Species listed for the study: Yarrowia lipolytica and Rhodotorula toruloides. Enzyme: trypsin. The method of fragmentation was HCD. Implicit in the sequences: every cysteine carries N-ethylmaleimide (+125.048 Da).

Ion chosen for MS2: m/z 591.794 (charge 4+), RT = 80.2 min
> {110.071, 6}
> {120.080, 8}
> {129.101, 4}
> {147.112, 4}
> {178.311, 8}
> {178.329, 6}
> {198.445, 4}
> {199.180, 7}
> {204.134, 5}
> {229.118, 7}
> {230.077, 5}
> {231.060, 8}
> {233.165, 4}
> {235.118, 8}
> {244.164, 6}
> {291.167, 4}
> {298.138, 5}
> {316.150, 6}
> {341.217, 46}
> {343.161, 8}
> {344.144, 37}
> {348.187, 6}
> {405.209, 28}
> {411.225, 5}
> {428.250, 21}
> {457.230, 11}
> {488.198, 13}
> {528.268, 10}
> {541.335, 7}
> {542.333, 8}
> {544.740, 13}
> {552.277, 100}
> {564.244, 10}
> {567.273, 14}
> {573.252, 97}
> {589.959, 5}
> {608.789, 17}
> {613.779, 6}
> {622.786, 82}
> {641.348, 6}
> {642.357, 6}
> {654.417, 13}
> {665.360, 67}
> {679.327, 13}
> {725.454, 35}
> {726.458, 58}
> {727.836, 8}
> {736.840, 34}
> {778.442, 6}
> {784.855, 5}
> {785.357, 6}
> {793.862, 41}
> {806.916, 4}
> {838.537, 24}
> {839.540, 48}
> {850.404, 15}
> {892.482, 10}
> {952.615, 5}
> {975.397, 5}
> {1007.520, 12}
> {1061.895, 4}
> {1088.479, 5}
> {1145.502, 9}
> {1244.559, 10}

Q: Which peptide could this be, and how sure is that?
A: HPTGHQSDDLGVIDNLIFGGSGK
Confidence: 0.99
Not ruled out: -

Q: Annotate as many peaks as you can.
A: 147.112 (y1 +K), 204.134 (y2 +G), 291.167 (y3 +S), 348.187 (y4 +G), 405.209 (y5 +G), 552.277 (y6 +F), 665.360 (y7 +I), 778.442 (y8 +L), 892.482 (y9 +N), 1007.520 (y10 +D), 235.118 (b2 +HP), 975.397 (b9), 488.198 (b9 2+), 1088.479 (b10 +L), 544.740 (b10 2+), 1145.502 (b11 +G), 573.252 (b11 2+), 1244.559 (b12 +V), 622.786 (b12 2+), 679.327 (b13 2+ +I), 736.840 (b14 2+ +D), 793.862 (b15 2+ +N), 850.404 (b16 2+ +L), 567.273 (b16 3+), 129.101 (y1-H2O), 564.244 (b11-H2O 2+), 613.779 (b12-H2O 2+), 727.836 (b14-H2O 2+), 784.855 (b15-H2O 2+), 229.118 (int(DL)), 230.077 (int(DN)), 231.060 (int(DD)), 341.217 (int(NLI)), 343.161 (int(IDN)), 344.144 (int(DDL)), 110.071 (immonium H), 120.080 (immonium F), 785.357 (b15-H2O 2+ 13C)

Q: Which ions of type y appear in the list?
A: y1, y2, y3, y4, y5, y6, y7, y8, y9 and y10.

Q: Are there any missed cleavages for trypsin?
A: No missed sites.

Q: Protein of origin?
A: FGENESH: predicted gene_2.151 protein (FGENESH: predicted gene_2.151, A0A0K3CD60, Rhodotorula toruloides), residues 225 to 247; the same sequence is also encoded elsewhere (other genes: 2).